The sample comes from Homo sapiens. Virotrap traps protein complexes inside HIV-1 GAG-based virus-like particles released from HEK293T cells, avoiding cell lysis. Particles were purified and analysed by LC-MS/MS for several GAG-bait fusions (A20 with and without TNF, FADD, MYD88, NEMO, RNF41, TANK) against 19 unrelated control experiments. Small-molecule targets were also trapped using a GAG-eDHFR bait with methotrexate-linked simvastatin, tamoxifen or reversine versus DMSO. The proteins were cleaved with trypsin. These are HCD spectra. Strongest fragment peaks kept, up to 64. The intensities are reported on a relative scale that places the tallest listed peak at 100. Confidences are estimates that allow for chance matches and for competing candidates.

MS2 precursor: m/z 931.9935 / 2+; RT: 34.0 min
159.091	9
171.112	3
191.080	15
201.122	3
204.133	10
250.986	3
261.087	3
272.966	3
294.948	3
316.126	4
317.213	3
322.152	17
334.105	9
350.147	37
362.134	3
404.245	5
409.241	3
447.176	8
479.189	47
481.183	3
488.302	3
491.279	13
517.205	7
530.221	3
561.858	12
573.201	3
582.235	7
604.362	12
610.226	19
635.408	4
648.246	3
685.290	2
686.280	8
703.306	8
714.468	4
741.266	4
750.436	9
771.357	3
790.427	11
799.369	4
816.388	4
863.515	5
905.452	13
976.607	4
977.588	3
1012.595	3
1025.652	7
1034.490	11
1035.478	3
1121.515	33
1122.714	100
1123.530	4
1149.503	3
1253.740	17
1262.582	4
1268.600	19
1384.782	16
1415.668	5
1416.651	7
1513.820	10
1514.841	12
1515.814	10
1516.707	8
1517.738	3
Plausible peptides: {"YWEMMPPTILIDLLK": 0.99}
Modifications: none; Chemical formula: C89H139N17O22S2; Intensity explained: 52%; Bond coverage: 8 of 14; Source protein: Condensin-2 complex subunit G2 (NCAPG2, Q86XI2); Protein positions: 407-421; Residues the ladder does not order: Y1-W2, P7-I9, D12-K15
Fragment matches:
* 159.091 = immonium W
* 261.087 = internal EM
* 316.126 = internal WE
* 322.152 = a2+
* 350.147 = b2+
* 409.241 = internal PPTI
* 479.189 = b3+
* 488.302 = y4+
* 561.858 = y10++
* 582.235 = a4+
* 610.226 = b4+
* 635.408 = internal PPTILI
* 714.468 = y6+
* 741.266 = b5+
* 1025.652 = y9+
* 1122.714 = y10+
* 1149.503 = b9+
* 1253.740 = y11+
* 1262.582 = b10+
* 1384.782 = y12+
* 1513.820 = y13+